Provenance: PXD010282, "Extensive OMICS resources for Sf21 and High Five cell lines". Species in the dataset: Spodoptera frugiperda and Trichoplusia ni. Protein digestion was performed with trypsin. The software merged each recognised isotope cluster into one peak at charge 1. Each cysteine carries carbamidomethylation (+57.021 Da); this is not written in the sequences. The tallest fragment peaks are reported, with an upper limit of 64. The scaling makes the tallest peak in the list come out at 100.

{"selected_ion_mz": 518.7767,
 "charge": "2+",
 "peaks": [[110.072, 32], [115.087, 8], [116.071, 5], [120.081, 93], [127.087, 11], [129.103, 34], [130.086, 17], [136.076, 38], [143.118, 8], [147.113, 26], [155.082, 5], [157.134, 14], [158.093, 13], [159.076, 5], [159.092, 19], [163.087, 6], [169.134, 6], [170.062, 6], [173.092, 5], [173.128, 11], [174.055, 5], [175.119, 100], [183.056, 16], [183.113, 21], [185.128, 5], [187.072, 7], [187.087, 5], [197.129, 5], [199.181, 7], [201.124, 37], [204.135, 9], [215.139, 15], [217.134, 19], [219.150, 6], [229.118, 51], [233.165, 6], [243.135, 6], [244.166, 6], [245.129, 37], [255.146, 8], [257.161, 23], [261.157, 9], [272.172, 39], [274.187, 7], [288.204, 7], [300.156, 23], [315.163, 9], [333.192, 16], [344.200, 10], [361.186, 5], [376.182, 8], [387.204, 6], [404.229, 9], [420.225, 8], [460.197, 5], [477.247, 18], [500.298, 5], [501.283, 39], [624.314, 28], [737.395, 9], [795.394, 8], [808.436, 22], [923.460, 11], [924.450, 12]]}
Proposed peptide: LDALFGSWK
Estimated confidence: 99%
PTMs: none
Chemical formula: C50H73N11O13
Theoretical neutral mass: 1035.5389 Da
Intensity explained: 39%
Backbone bonds with an ion: 8 of 8
Protein: LOW QUALITY PROTEIN: 60S ribosomal protein L4 (LOC118281114, A0A9R0F2P5)
Protein positions: 258-266
Taxon: Spodoptera frugiperda
Neutral mass: 1035.539 Da
Order not fixed by the main ion series: none
Assigned peaks:
147.113  y1
333.192  y2
420.225  y3
477.247  y4
624.314  y5
737.395  y6
808.436  y7
923.460  y8
229.118  b2
300.156  b3
129.103  y1-H2O
130.086  y1-NH3
201.124  a2
120.081  imm(F)
159.092  imm(W)